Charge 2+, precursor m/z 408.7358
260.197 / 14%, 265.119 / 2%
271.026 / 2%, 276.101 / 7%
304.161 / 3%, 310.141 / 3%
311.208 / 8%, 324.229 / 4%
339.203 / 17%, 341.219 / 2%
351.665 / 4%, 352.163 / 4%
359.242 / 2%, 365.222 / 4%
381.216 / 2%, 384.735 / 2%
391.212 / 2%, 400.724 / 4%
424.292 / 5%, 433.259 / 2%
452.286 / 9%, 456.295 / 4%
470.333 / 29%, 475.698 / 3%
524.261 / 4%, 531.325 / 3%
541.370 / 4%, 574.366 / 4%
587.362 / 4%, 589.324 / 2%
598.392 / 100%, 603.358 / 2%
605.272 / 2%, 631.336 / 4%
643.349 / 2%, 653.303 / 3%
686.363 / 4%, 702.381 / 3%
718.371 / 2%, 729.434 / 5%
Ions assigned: 260.197 -> y2 +IK, 470.333 -> y4 +PI, 541.370 -> y5 +A, 598.392 -> y6 +G, 729.434 -> y7 +M, 365.222 -> y7++, 276.101 -> b3 +SMG, 324.229 -> int. PII, 339.203 -> int. GAPI
Proposed sequence: SMGAPIIK, 99%
PTMs: none; Theoretical neutral mass: 815.4575 Da; Precursor error: -0.6 ppm; Bond coverage: 5 of 7; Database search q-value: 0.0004; Source protein: Tetratricopeptide repeat protein (MXAN_4208, Q1D4P0); Position in protein: 153-160; Taxon: Myxococcus xanthus; Measured neutral mass: 815.457 Da; Residues whose order the peaks leave open: P5-I6, I7-K8

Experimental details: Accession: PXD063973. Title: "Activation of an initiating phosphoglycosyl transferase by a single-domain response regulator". The material is from Myxococcus xanthus DK 1622. Sample conditions: strain: DK1622 background; material: cells. The digesting enzyme was trypsin. Fragmentation by HCD; spectra measured on Orbitrap Exploris 480.